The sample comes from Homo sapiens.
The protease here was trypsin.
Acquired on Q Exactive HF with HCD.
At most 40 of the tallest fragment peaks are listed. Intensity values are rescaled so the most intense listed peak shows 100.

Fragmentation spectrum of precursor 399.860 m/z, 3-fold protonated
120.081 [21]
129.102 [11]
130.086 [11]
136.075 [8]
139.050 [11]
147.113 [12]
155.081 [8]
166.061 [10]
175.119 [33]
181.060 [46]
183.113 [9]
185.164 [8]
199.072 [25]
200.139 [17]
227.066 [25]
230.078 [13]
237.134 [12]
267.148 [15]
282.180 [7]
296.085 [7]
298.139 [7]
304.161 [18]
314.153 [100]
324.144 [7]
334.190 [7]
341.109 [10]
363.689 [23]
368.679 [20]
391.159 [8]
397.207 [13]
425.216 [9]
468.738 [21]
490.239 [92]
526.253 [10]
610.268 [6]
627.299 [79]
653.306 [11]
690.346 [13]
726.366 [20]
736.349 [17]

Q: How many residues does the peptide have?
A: It has 9 residues.

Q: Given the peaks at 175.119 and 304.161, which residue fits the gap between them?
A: That is a gap of 129.042, so it matches glutamate (E) (residue mass 129.043).

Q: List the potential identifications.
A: EDNLVHWER, near certain

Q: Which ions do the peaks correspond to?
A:
175.119  y1
227.066  b2-H2O
230.078  int. DN
237.134  int. VH
304.161  y2
314.153  y4(2+)
324.144  int. HW
341.109  b3-H2O
363.689  y5(2+)
468.738  y7-NH3(2+)
490.239  y3
526.253  y8-NH3(2+)
610.268  y4-NH3
627.299  y4
726.366  y5

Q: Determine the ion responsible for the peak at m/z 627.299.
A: The identity of the m/z 627.299 peak is y4: the last 4 residues (HWER), charge 1+.

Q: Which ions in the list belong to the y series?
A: y1, y2, y3, y4 and y5.